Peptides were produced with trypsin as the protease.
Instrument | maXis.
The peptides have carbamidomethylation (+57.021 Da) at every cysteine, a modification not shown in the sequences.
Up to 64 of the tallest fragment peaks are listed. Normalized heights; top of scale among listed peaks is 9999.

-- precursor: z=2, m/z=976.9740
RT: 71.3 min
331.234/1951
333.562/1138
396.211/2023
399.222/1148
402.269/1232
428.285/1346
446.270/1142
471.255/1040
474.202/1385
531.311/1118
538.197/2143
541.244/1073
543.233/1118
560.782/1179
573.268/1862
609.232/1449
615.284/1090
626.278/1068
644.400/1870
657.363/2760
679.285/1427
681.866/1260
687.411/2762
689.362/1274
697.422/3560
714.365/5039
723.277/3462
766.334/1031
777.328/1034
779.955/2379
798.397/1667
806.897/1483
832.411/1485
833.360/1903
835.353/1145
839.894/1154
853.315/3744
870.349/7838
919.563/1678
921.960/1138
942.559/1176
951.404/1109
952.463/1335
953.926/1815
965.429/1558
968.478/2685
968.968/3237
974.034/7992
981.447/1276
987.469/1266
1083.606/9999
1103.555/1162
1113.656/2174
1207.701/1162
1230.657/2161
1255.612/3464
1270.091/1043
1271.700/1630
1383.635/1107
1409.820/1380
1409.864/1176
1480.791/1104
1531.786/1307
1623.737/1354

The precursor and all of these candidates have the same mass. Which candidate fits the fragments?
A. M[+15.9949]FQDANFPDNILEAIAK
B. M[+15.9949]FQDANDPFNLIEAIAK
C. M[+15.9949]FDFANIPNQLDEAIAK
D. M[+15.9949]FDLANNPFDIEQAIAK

The answer is M[+15.9949]FQDANFPDNILEAIAK, option A. Count the b and y ions that match: 10 for A, 8 for B, 3 for C and 2 for D.

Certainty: 99%
Peak annotations:
331.234 y3
402.269 y4
474.202 b4-CH4SO
531.311 y5
538.197 b4
609.232 b5
644.400 y6
723.277 b6
853.315 b7-NH3
870.349 b7
968.478 precursor-NH3++
1083.606 y10
1230.657 y11